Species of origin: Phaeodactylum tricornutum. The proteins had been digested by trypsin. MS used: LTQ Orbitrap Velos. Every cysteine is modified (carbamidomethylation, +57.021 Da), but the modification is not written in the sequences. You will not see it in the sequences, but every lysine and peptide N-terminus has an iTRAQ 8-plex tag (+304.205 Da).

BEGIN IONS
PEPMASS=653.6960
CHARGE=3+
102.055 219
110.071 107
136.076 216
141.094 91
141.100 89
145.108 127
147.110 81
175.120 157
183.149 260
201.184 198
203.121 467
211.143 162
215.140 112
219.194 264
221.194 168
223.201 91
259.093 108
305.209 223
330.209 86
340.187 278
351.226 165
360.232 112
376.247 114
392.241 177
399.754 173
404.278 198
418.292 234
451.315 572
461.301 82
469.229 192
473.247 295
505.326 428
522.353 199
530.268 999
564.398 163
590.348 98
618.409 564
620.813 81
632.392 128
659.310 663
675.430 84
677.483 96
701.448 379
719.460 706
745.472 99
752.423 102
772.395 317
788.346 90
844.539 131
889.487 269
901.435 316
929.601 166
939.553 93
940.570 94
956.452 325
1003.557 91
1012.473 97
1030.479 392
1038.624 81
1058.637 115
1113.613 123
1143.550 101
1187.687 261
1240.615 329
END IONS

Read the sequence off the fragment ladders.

For the precursor at m/z 653.6960 in charge state 3+, the neutral mass is 1958.066 Da.

y series from the C-terminal end, starting value H2O + H+ (19.018):
y1 175.120: +156.102 = R
y? 473.247: +298.127 = a gap, not read here
y? 530.268: +57.021 = G
y? 659.310: +129.042 = E
y? 772.395: +113.085 = L/I
y? 901.435: +129.040 = E
y? 1030.479: +129.044 = E
y? 1143.550: +113.071 = L/I
y? 1240.615: +97.065 = P
Mass difference, last y ion to MH+: 718.46 = a gap, not read here

In the b series, reading runs from the N-terminus and begins at a proton (1.007):
b1 392.241: +391.234 = S with the terminal +304.21
b2 505.326: +113.085 = L/I
b3 618.409: +113.083 = L/I
b4 719.460: +101.051 = T
b6 929.601: +210.141 = a gap consistent with L/I + P
b7 1058.637: +129.036 = E
b8 1187.687: +129.050 = E

Together the steps give SLLTPLEELEG(298.127 Da)R, with each open stretch written as its mass. I and L are not distinguished.

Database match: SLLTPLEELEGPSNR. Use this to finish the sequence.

The gap of 298.127 is PSN, calculated 298.128.
Its calculated mass is 1958.063 Da, and the precursor gives 1958.066.

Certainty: 99%
Annotated peaks: 102.055 (E immonium), 175.120 (y1), 183.149 (PL-CO internal), 211.143 (PL internal), 215.140 (LT internal), 259.093 (EE internal), 340.187 (PLE internal), 392.241 (b1), 469.229 (PLEE internal), 473.247 (y4), 505.326 (b2), 530.268 (y5), 618.409 (b3), 620.813 (y11++), 659.310 (y6), 701.448 (b4-H2O), 719.460 (b4), 772.395 (y7), 901.435 (y8), 929.601 (b6), 1012.473 (y9-H2O), 1030.479 (y9), 1058.637 (b7), 1143.550 (y10), 1187.687 (b8), 1240.615 (y11)